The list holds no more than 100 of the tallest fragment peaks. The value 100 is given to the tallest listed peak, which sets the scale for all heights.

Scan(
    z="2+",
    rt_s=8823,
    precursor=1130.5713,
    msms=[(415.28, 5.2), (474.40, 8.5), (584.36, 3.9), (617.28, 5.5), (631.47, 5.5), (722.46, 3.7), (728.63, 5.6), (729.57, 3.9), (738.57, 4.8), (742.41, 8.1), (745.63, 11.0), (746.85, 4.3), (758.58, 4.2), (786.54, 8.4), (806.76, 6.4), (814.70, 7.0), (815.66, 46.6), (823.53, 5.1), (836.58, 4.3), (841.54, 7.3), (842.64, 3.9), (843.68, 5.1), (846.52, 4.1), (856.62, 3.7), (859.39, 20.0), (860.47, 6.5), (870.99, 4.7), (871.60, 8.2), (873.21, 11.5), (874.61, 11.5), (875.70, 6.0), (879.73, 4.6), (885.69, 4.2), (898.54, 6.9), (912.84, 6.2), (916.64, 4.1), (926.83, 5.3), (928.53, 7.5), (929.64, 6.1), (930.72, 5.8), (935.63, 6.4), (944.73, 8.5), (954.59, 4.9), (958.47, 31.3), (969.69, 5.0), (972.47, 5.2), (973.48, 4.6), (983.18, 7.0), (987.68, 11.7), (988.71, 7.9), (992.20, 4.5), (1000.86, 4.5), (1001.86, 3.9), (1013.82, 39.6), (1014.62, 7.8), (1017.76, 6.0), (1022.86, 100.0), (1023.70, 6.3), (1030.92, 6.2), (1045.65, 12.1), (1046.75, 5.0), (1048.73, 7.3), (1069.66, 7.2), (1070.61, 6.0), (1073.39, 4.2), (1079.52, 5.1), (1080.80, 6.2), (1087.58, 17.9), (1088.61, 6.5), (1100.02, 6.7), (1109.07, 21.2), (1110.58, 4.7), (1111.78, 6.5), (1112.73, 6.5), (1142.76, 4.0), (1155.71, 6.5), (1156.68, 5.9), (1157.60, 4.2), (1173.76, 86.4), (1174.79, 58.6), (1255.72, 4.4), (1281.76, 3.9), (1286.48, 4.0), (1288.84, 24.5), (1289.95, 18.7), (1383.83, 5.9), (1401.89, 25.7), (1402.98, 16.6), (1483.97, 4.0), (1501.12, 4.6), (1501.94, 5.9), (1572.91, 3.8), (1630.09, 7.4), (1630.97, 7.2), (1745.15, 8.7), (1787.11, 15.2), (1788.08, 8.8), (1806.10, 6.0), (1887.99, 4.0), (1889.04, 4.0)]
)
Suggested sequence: TDEGLDEVIDWIERDTLLK - secure
PTMs: none | Theoretical neutral mass: 2259.1271 Da | Mass error: +0.4 ppm | Bond coverage: 12 of 18 | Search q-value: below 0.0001 | Taxon: Staphylococcus aureus | Observed mass: 2259.128 Da | Stretches of unproven order: T1-D2, G4-L5, E7-V8, R14-D15, L17-K19
Assignments:
474.40,y4
631.47,b6
728.63,y6-NH3
742.41,b7-H2O
745.63,y6
815.66,y13++
841.54,b8-H2O
842.64,b8-H2O 13C
856.62,y7-H2O
859.39,b8
860.47,b8 13C
873.21,y14++
874.61,y7
875.70,y7 13C
944.73,b16++
954.59,b9-H2O
958.47,y16++
969.69,y8-H2O
972.47,b9
987.68,y8
988.71,y8 13C
1013.82,y17-H2O++
1022.86,y17++
1069.66,b10-H2O
1070.61,b10-H2O 13C
1087.58,b10
1088.61,b10 13C
1155.71,y9-H2O
1173.76,y9
1174.79,y9 13C
1255.72,b11-H2O
1288.84,y10
1289.95,y10 13C
1383.83,y11-H2O
1401.89,y11
1402.98,y11 13C
1483.97,y12-NH3
1630.09,y13
1630.97,y13 13C
1745.15,y14
1787.11,b15
1788.08,b15 13C
1887.99,b16
1889.04,b16 13C

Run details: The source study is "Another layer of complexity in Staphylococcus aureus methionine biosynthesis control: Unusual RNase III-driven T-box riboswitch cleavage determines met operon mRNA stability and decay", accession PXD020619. Source organism: Staphylococcus aureus subsp. aureus str. Newman. Protein cleavage by trypsin. The spectra were recorded with CID fragmentation. Fragment tolerance: 0.5 m/z.